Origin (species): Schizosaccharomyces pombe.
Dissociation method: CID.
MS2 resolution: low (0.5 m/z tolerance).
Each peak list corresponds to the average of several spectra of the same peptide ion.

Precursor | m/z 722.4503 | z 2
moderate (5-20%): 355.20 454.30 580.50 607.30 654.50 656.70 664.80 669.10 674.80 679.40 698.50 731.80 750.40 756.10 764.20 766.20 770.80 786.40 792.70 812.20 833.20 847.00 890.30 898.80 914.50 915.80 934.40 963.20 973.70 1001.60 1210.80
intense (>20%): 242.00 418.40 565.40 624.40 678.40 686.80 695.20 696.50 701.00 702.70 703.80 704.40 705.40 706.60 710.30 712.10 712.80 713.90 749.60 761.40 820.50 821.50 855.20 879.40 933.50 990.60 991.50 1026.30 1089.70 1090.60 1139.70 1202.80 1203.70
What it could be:
#1 LQLVGIAALFIASK [confident]
Modified residues: none
Elemental formula: C69H118N16O17
Monoisotopic mass: 1442.8861 Da
Intensity explained: 43%
Protein match: G2/mitotic-specific cyclin cdc13 (cdc13, P10815)
Residues: 278-291
Protein's organism: Schizosaccharomyces pombe
Peak assignments:
355.20: b3+
418.40: y4+
454.30: b4+
565.40: y5+
607.30: b6-NH3+
624.40: b6+
678.40: y6+
679.40: y6+ iso1
749.60: y7+
750.40: y7+ iso1
820.50: y8+
821.50: y8+ iso1
933.50: y9+
934.40: y9+ iso1
990.60: y10+
991.50: y10+ iso1
1089.70: y11+
1090.60: y11+ iso1
1139.70: b11+
1202.80: y12+
1203.70: y12+ iso1
1210.80: b12+